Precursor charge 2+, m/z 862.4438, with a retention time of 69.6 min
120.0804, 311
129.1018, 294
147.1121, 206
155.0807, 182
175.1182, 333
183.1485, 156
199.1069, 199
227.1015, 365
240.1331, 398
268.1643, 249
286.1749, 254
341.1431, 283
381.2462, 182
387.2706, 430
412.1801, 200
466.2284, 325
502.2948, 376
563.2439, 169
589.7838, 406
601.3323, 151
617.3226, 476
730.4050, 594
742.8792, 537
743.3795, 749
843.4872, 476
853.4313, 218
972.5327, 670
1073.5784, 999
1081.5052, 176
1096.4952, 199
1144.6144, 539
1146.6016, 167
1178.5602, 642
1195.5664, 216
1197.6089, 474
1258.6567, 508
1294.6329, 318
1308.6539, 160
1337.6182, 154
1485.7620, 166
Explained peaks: 175.1182 y1+ +R, 387.2706 y3+ +LV, 502.2948 y4+ +D, 617.3226 y5+ +D, 730.4050 y6+ +L, 843.4872 y7+ +L, 972.5327 y8+ +E, 1073.5784 y9+ +T, 1144.6144 y10+ +A, 1258.6567 y11+ +N, 742.8792 y13++ +PE, 240.1331 b2+ +[Gln->pyro-Glu]-QK, 466.2284 b4+ +PE, 1337.6182 b12+, 563.2439 b5-NH3+, 853.4313 prec-H2O++, 199.1069 int. PE-CO, 227.1015 int. PE, 341.1431 int. PEN, 412.1801 int. PENA, 743.3795 y13++ isotope
First choice: [Gln->pyro-Glu]-QKPENATELLDDLVR
Assignment confidence: 99%
PTMs: cyclisation to pyroglutamate on the N-terminus
Chemical formula: C74H122N20O27
Theoretical neutral mass: 1722.8788 Da
Precursor mass error: -3.4 ppm
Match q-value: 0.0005
Protein match: Radial spoke head protein 4 homolog A-like (LOC116302714, A0A6P8IN16)
Residues: 49-63
Neutral mass: 1722.873 Da

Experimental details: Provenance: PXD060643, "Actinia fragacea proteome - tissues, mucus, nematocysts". Sampled organism(s): Actinia fragacea. Sample conditions: extract: SDT buffer protein extract, trypsin digest. The proteins were cleaved with trypsin. Instrument = Q Exactive HF.